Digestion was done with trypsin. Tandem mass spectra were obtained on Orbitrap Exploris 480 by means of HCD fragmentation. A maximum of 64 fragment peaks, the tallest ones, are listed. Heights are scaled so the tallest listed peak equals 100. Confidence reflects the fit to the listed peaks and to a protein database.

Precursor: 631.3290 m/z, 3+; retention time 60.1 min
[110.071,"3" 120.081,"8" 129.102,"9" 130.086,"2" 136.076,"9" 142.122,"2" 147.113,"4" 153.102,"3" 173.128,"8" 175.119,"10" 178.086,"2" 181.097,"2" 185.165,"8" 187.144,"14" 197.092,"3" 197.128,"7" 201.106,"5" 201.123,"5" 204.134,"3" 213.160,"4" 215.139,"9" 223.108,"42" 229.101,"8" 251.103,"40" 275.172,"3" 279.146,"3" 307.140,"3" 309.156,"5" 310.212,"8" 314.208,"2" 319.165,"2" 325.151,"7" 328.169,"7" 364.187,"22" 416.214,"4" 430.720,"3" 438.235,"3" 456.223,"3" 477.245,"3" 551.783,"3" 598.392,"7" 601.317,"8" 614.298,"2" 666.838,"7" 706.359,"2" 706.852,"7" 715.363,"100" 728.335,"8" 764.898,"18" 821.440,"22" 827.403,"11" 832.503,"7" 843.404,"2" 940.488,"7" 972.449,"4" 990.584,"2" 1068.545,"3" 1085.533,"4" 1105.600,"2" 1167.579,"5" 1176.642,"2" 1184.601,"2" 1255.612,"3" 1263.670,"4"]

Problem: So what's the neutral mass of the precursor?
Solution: (m/z − 1.00728) × 3 = 1890.965 Da.

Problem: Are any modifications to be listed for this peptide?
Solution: No.

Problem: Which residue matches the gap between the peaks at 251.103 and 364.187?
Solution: The gap comes to 113.084. The residue that fits is leucine or isoleucine (L/I), residue mass 113.084.

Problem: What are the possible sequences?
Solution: SYLVPMVIEQTNRGER - 99%

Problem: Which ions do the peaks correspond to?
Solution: {"175.119": "y1 +R", "181.097": "y3^2 +GE", "430.720": "y7^2", "551.783": "y9^2 +IE", "601.317": "y10^2 +V", "666.838": "y11^2 +M", "715.363": "y12^2 +P", "764.898": "y13^2 +V", "821.440": "y14^2 +L", "251.103": "b2 +SY", "364.187": "b3 +L", "614.298": "y5-NH3", "843.404": "y7-NH3", "972.449": "y8-NH3", "1085.533": "y9-NH3", "1184.601": "y10-NH3", "706.359": "y12-H2O^2", "706.852": "y12-NH3^2", "223.108": "a2", "185.165": "LV-CO internal", "197.128": "VP internal", "201.106": "PM-CO internal", "213.160": "LV internal", "229.101": "PM internal", "310.212": "LVP internal", "328.169": "VPM internal", "136.076": "immonium Y"}

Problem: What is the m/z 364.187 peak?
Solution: m/z 364.187 is assigned as b3, that is, the first 3 residues (SYL), charge 1+.